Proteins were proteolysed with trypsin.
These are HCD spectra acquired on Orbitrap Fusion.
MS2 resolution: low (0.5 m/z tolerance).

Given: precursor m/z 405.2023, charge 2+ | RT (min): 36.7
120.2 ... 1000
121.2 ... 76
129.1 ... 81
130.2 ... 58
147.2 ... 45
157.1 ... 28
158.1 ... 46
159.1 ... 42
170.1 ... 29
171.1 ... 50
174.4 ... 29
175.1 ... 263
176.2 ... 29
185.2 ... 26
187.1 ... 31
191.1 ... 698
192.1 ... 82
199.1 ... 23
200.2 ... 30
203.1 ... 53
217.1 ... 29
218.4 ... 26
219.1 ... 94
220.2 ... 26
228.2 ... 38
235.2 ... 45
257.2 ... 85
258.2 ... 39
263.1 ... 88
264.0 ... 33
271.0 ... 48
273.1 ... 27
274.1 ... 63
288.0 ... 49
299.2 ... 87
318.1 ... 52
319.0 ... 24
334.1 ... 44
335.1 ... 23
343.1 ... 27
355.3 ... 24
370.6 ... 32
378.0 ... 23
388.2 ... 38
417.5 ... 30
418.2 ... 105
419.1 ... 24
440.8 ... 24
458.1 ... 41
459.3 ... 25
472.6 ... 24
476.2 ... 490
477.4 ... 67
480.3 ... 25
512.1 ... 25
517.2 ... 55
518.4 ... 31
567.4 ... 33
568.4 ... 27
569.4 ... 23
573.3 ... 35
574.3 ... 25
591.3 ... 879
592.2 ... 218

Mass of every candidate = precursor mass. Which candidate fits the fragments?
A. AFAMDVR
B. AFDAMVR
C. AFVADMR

The answer is B, AFDAMVR. Matching the b and y ions to the spectrum gives 4 for A, 6 for B and 4 for C.

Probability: 0.95
Assignments:
- 120.2: Imm-F
- 157.1: y1-H2O
- 158.1: y1-NH3
- 175.1: y1
- 191.1: a2
- 219.1: b2
- 257.2: y2-NH3
- 274.1: y2
- 334.1: b3
- 476.2: y4
- 477.4: y4 iso1
- 591.3: y5
- 592.2: y5 iso1